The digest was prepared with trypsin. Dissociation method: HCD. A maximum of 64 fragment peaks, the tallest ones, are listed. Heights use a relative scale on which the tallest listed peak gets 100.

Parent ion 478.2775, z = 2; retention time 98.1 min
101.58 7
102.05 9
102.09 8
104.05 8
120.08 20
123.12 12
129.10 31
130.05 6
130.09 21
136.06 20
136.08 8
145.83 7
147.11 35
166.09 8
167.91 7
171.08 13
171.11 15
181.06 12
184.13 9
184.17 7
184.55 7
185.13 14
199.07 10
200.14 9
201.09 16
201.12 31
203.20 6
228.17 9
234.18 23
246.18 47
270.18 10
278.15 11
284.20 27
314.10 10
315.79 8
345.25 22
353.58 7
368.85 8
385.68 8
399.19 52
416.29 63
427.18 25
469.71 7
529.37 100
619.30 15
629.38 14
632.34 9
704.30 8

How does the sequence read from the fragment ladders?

A neutral mass of 954.540 Da follows from the precursor at m/z 478.2775 with charge 2+.

Here is the y series, read from the C-terminus and starting from water plus a proton (19.018):
y1 147.11: +128.09 = K
y2 246.18: +99.07 = V
y3 345.25: +99.07 = V
y4 416.29: +71.04 = A
y5 529.37: +113.08 = L/I
How far from the last y ion to MH+? 426.18 = a gap that this step does not resolve

The b-ion series, read from the N-terminus, with a start of 1.007 (one proton):
b(n) 199.07: +198.06 = a gap that this step does not resolve
b(n) 314.10: +115.03 = D
b(n) 427.18: +113.08 = L/I

What the steps support is {198.06}DLLAVVK; they leave the rest open. Each L may be isoleucine.

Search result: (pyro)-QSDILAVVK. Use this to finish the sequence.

198.06 Da is (pyro)-QS, whose residues add up to 198.064.
Calculated mass 954.539 Da; observed 954.540 Da.

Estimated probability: 99%
Interpreted peaks:
mz,ion
529.37,y5
416.29,y4
399.19,a4
246.18,y2
147.11,y1
129.10,y1-H2O
284.20,int(LAV)
427.18,b4
345.25,y3
130.09,y1-NH3
171.11,int(AV)
185.13,int(LA)
171.08,a2
181.06,b2-H2O
199.07,b2
270.18,int(AVV)
314.10,b3
228.17,y2-H2O